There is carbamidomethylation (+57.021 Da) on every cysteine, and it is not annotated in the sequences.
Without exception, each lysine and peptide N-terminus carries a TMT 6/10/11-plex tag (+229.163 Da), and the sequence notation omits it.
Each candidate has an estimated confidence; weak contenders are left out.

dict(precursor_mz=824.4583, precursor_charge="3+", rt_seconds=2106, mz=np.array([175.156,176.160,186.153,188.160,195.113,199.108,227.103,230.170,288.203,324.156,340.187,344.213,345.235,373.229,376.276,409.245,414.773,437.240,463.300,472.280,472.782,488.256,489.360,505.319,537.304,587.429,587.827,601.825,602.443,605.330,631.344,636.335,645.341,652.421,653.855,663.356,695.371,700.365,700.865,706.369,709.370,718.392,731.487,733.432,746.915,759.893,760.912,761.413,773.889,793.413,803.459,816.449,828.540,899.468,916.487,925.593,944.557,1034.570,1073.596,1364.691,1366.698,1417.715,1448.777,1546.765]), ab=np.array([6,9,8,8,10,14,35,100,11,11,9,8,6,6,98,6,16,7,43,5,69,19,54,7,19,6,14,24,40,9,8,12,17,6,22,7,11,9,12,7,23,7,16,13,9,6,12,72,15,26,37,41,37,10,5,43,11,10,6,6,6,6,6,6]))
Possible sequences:
#1 KNQDEESQEPPELLK (secure)
Formula: C99[13C]12H182N23[15N]3O36
Source protein: ATP-binding cassette sub-family F member 1 (Abcf1, Q6P542)
Fragment annotation:
* 376.276 = y1
* 489.360 = y2
* 602.443 = y3
* 731.487 = y4
* 828.540 = y5
* 414.773 = y5++
* 925.593 = y6
* 463.300 = y6++
* 587.429 = b1
* 944.557 = b4
* 472.782 = b4++
* 1073.596 = b5
* 537.304 = b5++
* 601.825 = b6++
* 645.341 = b7++
* 709.370 = b8++
* 1546.765 = b9
* 773.889 = b9++
* 636.335 = b7-H2O++
* 700.365 = b8-H2O++
* 195.113 = internal PP
* 199.108 = internal EP-CO
* 227.103 = internal EP
* 324.156 = internal EPP
* 340.187 = internal PEL
* 437.240 = internal PPEL
* 230.170 = whole tag
* 700.865 = b8-H2O++ iso1

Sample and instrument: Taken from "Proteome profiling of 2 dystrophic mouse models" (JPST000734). The sample under study is from Mus musculus. Experimental condition: strain: C57BL/6 background; material: tibialis anterior muscle; health: mixed: healthy and Duchenne muscular dystrophy models; time: 80 weeks of age; multiplexed genotypes: wild type, mdx, mdx52 (3 mice each); fraction: IEF fraction 38. The proteins underwent trypsin digestion. Mass spectrometer Q Exactive, fragmentation HCD.